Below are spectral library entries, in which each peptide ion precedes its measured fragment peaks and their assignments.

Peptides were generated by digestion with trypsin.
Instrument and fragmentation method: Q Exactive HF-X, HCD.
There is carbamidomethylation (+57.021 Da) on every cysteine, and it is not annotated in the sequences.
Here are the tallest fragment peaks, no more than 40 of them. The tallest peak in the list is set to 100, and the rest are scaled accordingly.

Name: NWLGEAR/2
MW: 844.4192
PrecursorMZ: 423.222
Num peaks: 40
110.0731 13
120.0827 9
129.1041 19
130.0668 17
136.0776 8
143.1200 11
147.1148 19
149.0764 13
159.0937 16 immonium W
171.1152 9
175.1212 10 y1
183.1515 9
185.1673 92
197.1313 9
201.1260 16
213.1626 23
215.1421 11
221.1314 16
246.1593 28 y2
249.1268 8
256.1109 8
273.1380 51 a2
284.1059 9 b2-NH3
293.1203 57
301.1337 14 b2
317.6858 64
325.1912 25
405.1698 21
414.2154 7 b3
432.2256 56 y4
460.2618 10
473.2978 9
488.2572 8
517.3423 8
518.3443 9
537.3115 15
545.3112 81 y5
634.3640 100
674.4169 13
741.3781 11
Assignment confidence: 98%

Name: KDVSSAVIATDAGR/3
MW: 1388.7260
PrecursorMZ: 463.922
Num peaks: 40
110.0730 12
129.1042 41
136.0776 30
147.1150 12
157.1357 12
159.1156 10
166.0885 13
175.1215 25 y1
185.1312 10
185.1674 100
213.1628 37
244.1686 11
247.1151 10
249.1012 11
303.1816 63 y3
343.1953 14
357.6704 12
385.0937 62
386.0966 90
407.2054 20
409.2267 10
418.2106 33 y4
480.2635 14
519.2591 64 y5
552.3220 11
567.2958 63
570.2995 10 b6-H2O
572.2868 26 y6-H2O
588.3065 52 b6
590.2973 92 y6
650.3342 60
653.3702 10
685.3725 13 y7-H2O
687.3763 74 b7
701.4020 12
703.3834 33 y7
714.3329 92
749.3997 10
800.4617 15 b8
813.4050 18
Assignment confidence: 99%

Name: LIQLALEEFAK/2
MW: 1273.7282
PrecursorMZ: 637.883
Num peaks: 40
101.0727 29 immonium Q
110.0731 10
120.0825 11 immonium F
129.1041 8 y1-H2O
147.1148 10 y1
157.1357 12 int(LA-CO)
165.0715 16
185.1309 28 int(LA)
197.1306 8
199.1831 100 a2
209.1061 41
214.1576 13 int(IQ-CO)
218.1529 7 y2
227.1784 33 b2
242.1528 22 int(IQ)
280.1439 22
298.2166 15 int(LAL)
299.1030 10
313.1915 7 int(QLA)
355.2383 40 b3
365.2243 14 y3
494.2675 16 y4
515.7886 45 y9-H2O^2+
566.2759 11
592.2946 8
602.2743 7
609.3186 15
619.3012 11
620.2877 14
623.3113 28 y5
650.3722 10
736.3965 30 y6
763.4576 12
807.4353 53 y7
876.5404 13
877.5428 16
879.4709 7
920.5200 45 y8
1031.5547 24 y9-NH3
1048.5811 35 y9
Assignment confidence: 99%